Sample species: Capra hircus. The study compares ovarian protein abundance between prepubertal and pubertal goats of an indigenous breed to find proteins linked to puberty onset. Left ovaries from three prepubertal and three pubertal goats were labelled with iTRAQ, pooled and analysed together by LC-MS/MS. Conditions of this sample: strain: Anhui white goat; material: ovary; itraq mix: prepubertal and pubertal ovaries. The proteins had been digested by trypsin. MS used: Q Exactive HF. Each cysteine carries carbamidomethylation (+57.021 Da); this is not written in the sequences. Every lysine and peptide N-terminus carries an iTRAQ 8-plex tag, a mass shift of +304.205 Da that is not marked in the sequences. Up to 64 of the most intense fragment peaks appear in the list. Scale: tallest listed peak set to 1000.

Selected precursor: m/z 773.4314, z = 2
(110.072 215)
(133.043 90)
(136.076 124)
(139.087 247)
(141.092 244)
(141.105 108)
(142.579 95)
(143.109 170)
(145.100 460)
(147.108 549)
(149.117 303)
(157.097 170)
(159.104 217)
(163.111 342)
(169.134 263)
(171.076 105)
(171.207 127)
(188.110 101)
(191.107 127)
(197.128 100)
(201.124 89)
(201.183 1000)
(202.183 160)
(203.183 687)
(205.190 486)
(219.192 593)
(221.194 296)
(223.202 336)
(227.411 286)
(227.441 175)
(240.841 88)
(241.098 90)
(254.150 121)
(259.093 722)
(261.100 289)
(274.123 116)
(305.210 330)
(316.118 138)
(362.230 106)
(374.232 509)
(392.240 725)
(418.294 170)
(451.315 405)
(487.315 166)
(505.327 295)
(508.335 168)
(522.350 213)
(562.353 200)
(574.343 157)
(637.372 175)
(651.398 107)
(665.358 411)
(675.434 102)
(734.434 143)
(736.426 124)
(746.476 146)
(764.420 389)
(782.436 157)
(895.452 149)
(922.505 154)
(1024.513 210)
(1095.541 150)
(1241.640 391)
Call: SLCVMEAK
Confidence: 99%
PTMs: only the fixed ones | Precursor mass error: -2.2 ppm | Share of listed intensity explained: 25% | Backbone bonds with an ion: 7 of 7 | Observed mass: 1544.848 Da
Annotation:
imm(C(cam))	133.04
tag ion	305.21
b1	392.24
y1	451.32
b2-H2O	487.32
b2	505.33
y2	522.35
a3	637.37
y3	651.40
b3	665.36
a4	736.43
b4	764.42
y4	782.44
b5	895.45
b6	1024.51
b7	1095.54